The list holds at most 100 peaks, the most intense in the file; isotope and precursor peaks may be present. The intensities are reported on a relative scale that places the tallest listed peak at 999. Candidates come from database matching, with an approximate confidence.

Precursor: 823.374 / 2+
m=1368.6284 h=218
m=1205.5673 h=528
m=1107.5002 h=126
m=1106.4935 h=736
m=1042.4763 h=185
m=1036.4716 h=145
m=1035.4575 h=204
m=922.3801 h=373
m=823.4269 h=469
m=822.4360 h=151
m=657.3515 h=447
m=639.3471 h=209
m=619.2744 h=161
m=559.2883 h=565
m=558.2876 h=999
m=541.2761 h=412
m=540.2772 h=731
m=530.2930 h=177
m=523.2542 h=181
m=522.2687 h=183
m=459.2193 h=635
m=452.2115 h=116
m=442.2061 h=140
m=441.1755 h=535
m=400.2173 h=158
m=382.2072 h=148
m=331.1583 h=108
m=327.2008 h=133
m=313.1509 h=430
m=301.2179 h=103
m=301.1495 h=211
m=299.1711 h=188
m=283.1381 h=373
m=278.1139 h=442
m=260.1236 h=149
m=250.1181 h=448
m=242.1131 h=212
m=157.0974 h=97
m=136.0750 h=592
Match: NYYVAIESSPEMDK [90%]
Modifications: none
Chemical formula: C72H108N16O26S
Share of listed intensity explained: 35%
Protein: TROVE domain-containing protein (NEZAVI_LOCUS11383, A0A9P0HHF6)
Position in protein: 355-368
Annotated peaks: [(619.2744, "y5"), (922.3801, "y8 +ESS"), (1035.4575, "y9 +I"), (1106.4935, "y10 +A"), (1205.5673, "y11 +V"), (1368.6284, "y12 +Y"), (278.1139, "b2 +NY"), (441.1755, "b3 +Y"), (250.1181, "a2"), (136.0750, "Imm-Y"), (1107.5002, "y10 M+1")]

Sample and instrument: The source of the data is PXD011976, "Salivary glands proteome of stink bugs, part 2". Organism(s): Nezara viridula. Experimental condition: material: salivary glands; sex and stage: mature female; extract: soluble protein extract, trypsin digest. Digestion enzyme: trypsin. Source instrument: Q Exactive Plus.